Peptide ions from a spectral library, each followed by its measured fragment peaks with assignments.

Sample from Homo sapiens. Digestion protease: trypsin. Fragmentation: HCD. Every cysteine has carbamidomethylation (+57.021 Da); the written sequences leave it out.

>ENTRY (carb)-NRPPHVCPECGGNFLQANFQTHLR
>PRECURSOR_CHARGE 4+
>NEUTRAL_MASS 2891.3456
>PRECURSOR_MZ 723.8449
m/z;int;annotation
215.139;7;
242.150;7;internal LQ
244.166;12;
280.111;14;
291.079;12;
308.106;43;
314.155;13;b2
323.165;25;b5^2+
358.208;17;
372.699;15;b6^2+
425.261;12;y3
438.719;16;
452.715;39;b7^2+
526.314;23;y4
530.249;7;
549.283;14;y9-NH3^2+
555.905;28;b14^3+
573.320;13;
594.802;13;
645.322;28;b5
646.315;16;
654.367;24;y5
663.981;9;
673.330;21;
673.581;33;
673.835;24;
681.869;14;
691.351;13;
701.884;12;
702.796;10;b12^2+
715.336;10;
719.592;24;prec-NH3^4+
719.839;33;prec-NH3^4+ 13C
720.086;24;prec-NH3^4+ 13C2
744.391;20;b6
751.318;12;
759.819;100;b13^2+
787.919;11;
801.437;26;y6
802.454;34;
819.364;17;
823.907;22;
831.434;18;
833.352;87;b14^2+
835.373;7;
874.950;57;
879.444;11;
882.430;12;
889.900;18;b15^2+
890.400;37;b15^2+ 13C
902.494;13;
904.417;22;b7
915.479;42;y7
931.493;82;
969.482;11;y8-NH3
986.517;62;y8
994.976;27;y17^2+
1005.469;11;
1012.012;17;
1050.498;13;
1074.990;11;y18^2+
1097.565;22;
1114.579;56;y9
1188.594;36;
Confidence: 0.99

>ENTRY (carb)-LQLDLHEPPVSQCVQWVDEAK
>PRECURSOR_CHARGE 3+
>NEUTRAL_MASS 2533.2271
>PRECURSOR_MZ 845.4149
m/z;int;annotation
216.097;24;
218.150;11;y2
228.134;13;
242.150;36;
242.186;24;
285.156;36;b2
298.139;16;
329.183;26;y3-H2O
347.192;12;y3
424.256;11;
462.221;36;y4
516.293;61;
526.779;36;
537.271;12;
561.288;28;y5
616.313;26;
625.298;44;
658.354;53;
715.894;32;
747.359;62;y6
748.371;31;
751.353;40;
764.896;15;
777.390;14;
780.889;12;b13^2+
781.385;27;
781.887;28;
807.417;11;
809.410;29;
829.433;13;
849.449;15;
858.412;29;y7-NH3
858.952;23;
859.442;29;
875.419;56;y7
876.435;34;
888.469;10;
892.455;78;b7
893.442;31;
916.469;36;
916.973;49;
923.488;58;
972.487;12;b8-NH3
974.491;47;y8
987.477;11;b16^2+
989.500;28;b8
1001.048;11;
1012.520;14;
1019.505;33;
1052.548;61;
1060.543;12;
1127.576;26;
1134.525;53;y9
1185.639;45;b10
1186.619;12;
1213.593;11;
1231.619;47;
1249.591;100;
1275.659;10;
1349.629;29;y11
1350.611;11;
1400.704;11;b12
1561.761;11;
1642.792;13;y14
Confidence: 0.99

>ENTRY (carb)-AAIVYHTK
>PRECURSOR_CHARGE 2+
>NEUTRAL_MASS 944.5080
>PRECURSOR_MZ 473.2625
m/z;int;annotation
72.082;9;immonium V
84.081;95;immonium K-NH3
86.097;96;immonium L/I
87.056;20;a1
101.108;8;immonium K
102.092;2;
110.072;7;immonium H
115.050;65;b1
115.087;9;
129.102;100;y1-H2O
130.086;15;y1-NH3
143.082;12;
147.113;35;y1
157.134;11;internal AI-CO
158.092;8;a2
183.149;15;
185.129;6;internal AI
185.165;10;internal IV-CO
186.087;74;b2
211.144;8;
213.160;6;internal IV
228.171;7;
248.161;11;y2
256.165;8;
260.197;6;
271.176;16;a3
299.171;25;b3
301.128;10;internal YH
324.178;4;y5^2+
326.171;2;
343.197;4;
361.245;9;
367.208;6;y3-H2O
380.721;23;y6^2+
385.219;21;y3
398.240;7;b4
400.198;10;internal VYH
402.177;2;internal YHT
416.240;8;y7^2+
441.200;2;
451.758;10;
459.207;2;
464.277;4;
464.772;58;
501.246;5;internal VYHT
530.269;8;y4-H2O
548.283;45;y4
554.280;2;
585.323;5;
603.370;11;
629.340;12;y5-H2O
647.351;76;y5
668.356;2;
669.350;2;
686.374;7;
718.398;50;
742.432;4;
760.435;32;y6
781.445;2;
799.452;7;
813.461;2;y7-H2O
817.466;43;
827.449;2;
831.471;20;y7
Confidence: 0.99

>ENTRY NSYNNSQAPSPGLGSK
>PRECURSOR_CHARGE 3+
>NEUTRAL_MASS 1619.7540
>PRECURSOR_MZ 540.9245
m/z;int;annotation
101.071;25;immonium Q
104.053;12;
110.071;36;
120.080;22;
129.066;13;
129.102;14;y1-H2O
130.086;9;y1-NH3
131.081;21;
133.042;10;
133.127;11;
136.075;60;immonium Y
137.116;16;
147.112;13;y1
155.081;10;
157.097;20;
159.076;11;
173.128;12;
174.087;16;a2
175.118;9;
181.138;15;
185.091;23;
185.126;15;
202.081;18;b2
215.138;13;
216.079;29;
216.098;11;
234.144;9;y2
247.106;10;
250.119;10;
256.091;11;
264.083;15;
274.103;9;
279.665;10;y6^2+
292.077;16;
331.628;20;
371.706;26;y8^2+
389.143;17;
430.234;10;
458.244;11;
479.187;11;b4
486.274;14;
501.776;10;
530.773;28;
539.260;12;
558.322;85;y6
562.347;11;
574.318;31;
580.347;9;
586.300;10;
593.229;13;b5
645.353;23;y7
646.290;23;
651.385;13;
655.379;22;
657.337;28;
662.250;10;b6-H2O
738.418;20;
742.406;100;y8
746.436;18;
787.419;10;
788.374;36;
809.359;16;
813.441;27;y9
923.409;14;
Confidence: 0.99

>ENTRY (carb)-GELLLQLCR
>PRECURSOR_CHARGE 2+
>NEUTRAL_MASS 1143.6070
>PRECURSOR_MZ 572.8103
m/z;int;annotation
147.113;2;
157.097;3;
175.119;10;y1
180.101;2;
187.071;9;
191.117;2;
199.180;7;internal LL-CO
202.082;3;a2
213.050;3;
219.114;3;
227.175;5;internal LL
228.134;2;
230.077;46;b2
242.149;3;internal LQ
261.125;2;
270.181;3;
297.155;3;
300.155;5;
315.166;22;a3
318.123;5;y2-NH3
325.150;2;b3-H2O
335.149;16;y2
343.161;67;b3
355.233;3;internal LLQ
417.215;2;
431.206;4;y3-NH3
448.233;20;y3
456.245;20;b4
532.327;3;
558.283;4;y4-H2O
559.266;6;y4-NH3
560.726;3;
569.329;3;b5
576.292;49;y4
578.288;3;
618.318;2;
631.333;8;
654.334;2;
672.347;4;y5-NH3
689.375;100;y5
730.408;8;
746.417;3;
785.420;3;
786.522;1;
802.460;67;y6
804.454;6;
813.450;2;
875.460;2;
877.441;4;
915.544;13;y7
990.524;2;
Confidence: 0.99